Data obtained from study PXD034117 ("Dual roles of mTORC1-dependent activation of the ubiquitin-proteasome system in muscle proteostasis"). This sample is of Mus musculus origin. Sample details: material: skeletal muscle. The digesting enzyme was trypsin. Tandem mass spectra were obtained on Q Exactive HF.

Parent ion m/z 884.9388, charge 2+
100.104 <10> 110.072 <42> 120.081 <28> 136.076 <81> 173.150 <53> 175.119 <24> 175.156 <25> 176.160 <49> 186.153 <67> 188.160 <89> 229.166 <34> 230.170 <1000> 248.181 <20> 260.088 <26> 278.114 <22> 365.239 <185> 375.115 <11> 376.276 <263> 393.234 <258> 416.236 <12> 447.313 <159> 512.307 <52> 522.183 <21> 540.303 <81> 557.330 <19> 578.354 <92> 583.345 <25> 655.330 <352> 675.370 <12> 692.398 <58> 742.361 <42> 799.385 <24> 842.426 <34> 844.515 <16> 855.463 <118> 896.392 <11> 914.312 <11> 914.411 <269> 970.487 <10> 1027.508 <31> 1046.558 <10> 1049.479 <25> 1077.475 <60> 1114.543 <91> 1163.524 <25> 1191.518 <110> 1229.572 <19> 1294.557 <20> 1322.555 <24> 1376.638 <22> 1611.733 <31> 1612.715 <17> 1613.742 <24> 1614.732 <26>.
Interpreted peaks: 376.276: y1 | 447.313: y2 | 578.354: y3 | 692.398: y4 | 855.463: y5 | 970.487: y6 | 1027.508: y7 | 1114.543: y8 | 1229.572: y9 | 1376.638: y10 | 393.234: b1 | 540.303: b2 | 655.330: b3 | 742.361: b4 | 799.385: b5 | 914.411: b6 | 1077.475: b7 | 1191.518: b8 | 1322.555: b9 | 675.370: y4-NH3 | 896.392: b6-H2O | 365.239: a1 | 512.307: a2 | 1049.479: a7 | 1163.524: a8 | 1294.557: a9 | 260.088: internal DSG | 278.114: internal YN | 375.115: internal DSGD | 120.081: imm F | 136.076: imm Y | 230.170: cleaved tag
Call: (tmt)-YFDSGDYNMAK(tmt) (prob. 99%)
Formula: C74[13C]8H119N15[15N]2O24S
Calculated mass: 1767.8544 Da
Precursor error: +4.9 ppm